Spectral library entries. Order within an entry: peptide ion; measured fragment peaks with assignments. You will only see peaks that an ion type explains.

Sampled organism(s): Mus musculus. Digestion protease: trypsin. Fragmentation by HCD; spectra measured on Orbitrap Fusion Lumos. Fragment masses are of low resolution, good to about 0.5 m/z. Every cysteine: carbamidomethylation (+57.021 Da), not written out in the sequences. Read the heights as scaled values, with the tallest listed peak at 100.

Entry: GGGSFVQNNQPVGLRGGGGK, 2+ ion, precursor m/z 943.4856
378.32 18 a_5
477.31 17 a_6
487.21 23 b_6-H2O
531.00 25 y_6
627.38 24 y_7-NH3 or y_13^2+
691.18 33 y_14^2+
701.39 48 y_8
814.51 58 y_16^2+
886.31 55 y_18^2+
897.48 100 y_10
898.51 65 y_10 iso1
915.39 53 y_19^2+
1185.44 27 b_12
1253.71 16 y_13
1381.65 32 y_14
1382.70 30 y_14 iso1
Chance of being right: 99%